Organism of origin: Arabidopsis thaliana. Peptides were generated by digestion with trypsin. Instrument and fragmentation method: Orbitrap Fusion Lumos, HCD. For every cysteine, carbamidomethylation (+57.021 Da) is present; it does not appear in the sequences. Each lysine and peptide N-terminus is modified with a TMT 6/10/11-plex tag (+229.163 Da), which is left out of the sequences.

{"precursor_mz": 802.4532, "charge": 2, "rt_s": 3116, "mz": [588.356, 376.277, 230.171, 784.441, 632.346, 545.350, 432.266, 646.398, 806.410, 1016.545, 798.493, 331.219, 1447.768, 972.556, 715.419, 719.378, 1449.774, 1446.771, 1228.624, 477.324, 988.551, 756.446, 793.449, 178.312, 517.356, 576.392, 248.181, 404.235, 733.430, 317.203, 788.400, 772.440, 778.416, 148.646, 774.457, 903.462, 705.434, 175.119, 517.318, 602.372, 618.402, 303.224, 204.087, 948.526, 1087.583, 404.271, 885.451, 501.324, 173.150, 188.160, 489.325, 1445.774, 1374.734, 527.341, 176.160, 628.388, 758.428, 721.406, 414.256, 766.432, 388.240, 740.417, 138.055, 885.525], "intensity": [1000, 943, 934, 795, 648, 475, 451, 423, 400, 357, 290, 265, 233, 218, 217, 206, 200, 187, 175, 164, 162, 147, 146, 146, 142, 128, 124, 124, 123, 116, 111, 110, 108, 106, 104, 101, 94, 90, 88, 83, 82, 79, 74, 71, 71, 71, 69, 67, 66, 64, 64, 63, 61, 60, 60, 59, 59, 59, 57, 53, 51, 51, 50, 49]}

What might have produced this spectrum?
#1 SSLDSSPIPDK: almost certain

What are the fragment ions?
m/z 230.17: tag ion
m/z 317.20: b1
m/z 376.28: y1
m/z 404.24: b2
m/z 489.33: a3
m/z 517.32: b3
m/z 588.36: y3
m/z 632.35: b4
m/z 719.38: b5
m/z 778.42: a6
m/z 788.40: b6-18
m/z 793.45: prec-18^2
m/z 798.49: y5
m/z 806.41: b6
m/z 885.45: b7-18
m/z 885.53: y6
m/z 903.46: b7
m/z 972.56: y7
m/z 988.55: a8
m/z 1016.55: b8
m/z 1087.58: y8
m/z 1228.62: b10

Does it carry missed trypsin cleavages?
No missed sites.

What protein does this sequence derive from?
J domain-containing protein required for chloroplast accumulation response 1 (JAC1, Q9C9Q4), residues 383 to 393 (shared; other genes: 2).

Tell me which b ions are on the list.
b1, b2, b3, b4, b5, b6, b7, b8 and b10.

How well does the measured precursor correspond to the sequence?
Compared with the calculated m/z (802.4508), the error amounts to +3.0 ppm.